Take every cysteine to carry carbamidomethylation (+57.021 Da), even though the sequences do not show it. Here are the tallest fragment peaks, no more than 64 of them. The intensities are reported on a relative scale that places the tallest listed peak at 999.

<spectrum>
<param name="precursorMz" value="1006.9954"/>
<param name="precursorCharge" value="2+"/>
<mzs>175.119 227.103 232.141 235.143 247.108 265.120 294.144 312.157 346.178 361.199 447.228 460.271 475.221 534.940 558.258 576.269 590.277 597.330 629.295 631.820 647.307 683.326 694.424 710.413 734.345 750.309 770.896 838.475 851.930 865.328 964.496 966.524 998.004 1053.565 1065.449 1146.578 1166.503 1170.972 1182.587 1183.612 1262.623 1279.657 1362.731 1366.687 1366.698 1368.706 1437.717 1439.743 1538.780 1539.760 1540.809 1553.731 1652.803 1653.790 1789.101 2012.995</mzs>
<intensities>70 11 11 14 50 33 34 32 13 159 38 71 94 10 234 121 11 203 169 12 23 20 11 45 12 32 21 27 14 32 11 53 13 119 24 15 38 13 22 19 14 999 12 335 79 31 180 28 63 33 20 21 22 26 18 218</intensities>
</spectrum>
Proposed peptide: [Gln->pyro-Glu]-QTVYTASPESQQIHVWR
Certainty: 99%
Not ruled out: nothing close
Molecular formula: C90H133N25O28; Calculated monoisotopic mass: 2011.9752 Da; Precursor mass error: +0.5 ppm; Intensity explained: 86%; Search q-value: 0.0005; From protein: 6-phosphogluconolactonase (pgl, A0AB37VKR2); Taxon: Enterobacter cloacae; Precursor neutral mass: 2011.976 Da
Fragment annotation:
175.119: y_1
361.199: y_2
460.271: y_3
597.330: y_4
710.413: y_5
838.475: y_6
966.524: y_7
1053.565: y_8
1279.657: y_10
1366.687: y_11
1437.717: y_12
1538.780: y_13
312.157: b_3
475.221: b_4
576.269: b_5
647.307: b_6
734.345: b_7
1553.731: b_14
1652.803: b_15
1262.623: y_10-NH3
631.820: y_10-NH3^2
294.144: b_3-H2O
558.258: b_5-H2O
629.295: b_6-H2O
447.228: a_4
998.004: parent-H2O^2
2012.995: parent
227.103: internal PE
247.108: internal YT-H2O
265.120: internal YT

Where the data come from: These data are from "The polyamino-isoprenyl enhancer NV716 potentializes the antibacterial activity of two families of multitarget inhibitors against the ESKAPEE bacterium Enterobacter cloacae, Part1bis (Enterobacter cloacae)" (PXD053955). The sample originates from Enterobacter cloacae. Recorded for this sample: strain: ATCC 23355; material: cell lysate; extract: streptavidin enrichment of click-labelled proteins. Protease for the digest: trypsin. MS instrument: Q Exactive Plus. Where isotope peaks gave a fragment's charge, it was converted to its singly charged m/z.